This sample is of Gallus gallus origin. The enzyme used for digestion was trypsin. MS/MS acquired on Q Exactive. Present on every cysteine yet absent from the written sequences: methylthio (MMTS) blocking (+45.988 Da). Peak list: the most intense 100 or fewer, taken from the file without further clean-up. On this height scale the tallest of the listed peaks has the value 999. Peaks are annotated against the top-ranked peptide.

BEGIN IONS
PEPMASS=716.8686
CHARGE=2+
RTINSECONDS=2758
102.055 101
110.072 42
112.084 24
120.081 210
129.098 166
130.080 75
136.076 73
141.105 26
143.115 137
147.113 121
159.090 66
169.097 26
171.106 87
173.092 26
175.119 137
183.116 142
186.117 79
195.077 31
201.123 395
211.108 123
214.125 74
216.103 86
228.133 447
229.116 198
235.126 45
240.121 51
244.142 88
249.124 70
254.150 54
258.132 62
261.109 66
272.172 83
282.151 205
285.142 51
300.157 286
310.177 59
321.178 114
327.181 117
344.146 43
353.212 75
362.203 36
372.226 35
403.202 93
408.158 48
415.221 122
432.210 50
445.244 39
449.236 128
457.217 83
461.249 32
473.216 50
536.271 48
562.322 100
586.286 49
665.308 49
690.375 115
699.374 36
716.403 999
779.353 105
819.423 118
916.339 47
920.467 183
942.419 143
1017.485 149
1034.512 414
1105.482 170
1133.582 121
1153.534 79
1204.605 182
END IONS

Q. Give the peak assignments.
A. y1 +K (147.113); y3 +SS (321.178); y4 +Q (449.236); y5 +L (562.322); y6 +Q (690.375); y7 +E (819.423); y8 +T (920.467); y9 +N (1034.512); y10 +V (1133.582); y11 +A (1204.605); b2 +EV (229.116); b3 +A (300.157); y4-NH3 (432.210); y9-NH3 (1017.485); b2-H2O (211.108); a1 (102.055); a2 (201.123)

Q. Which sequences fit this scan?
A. EVAVNTEQLQSSK (high, 99%)
Likely co-fragmented peptide: INVYYNESSSQK [z=2] - b2 (228.133); y3 (362.203); y5 (536.271); y6 (665.308); y7 (779.353); y8 (942.419); y9 (1105.482)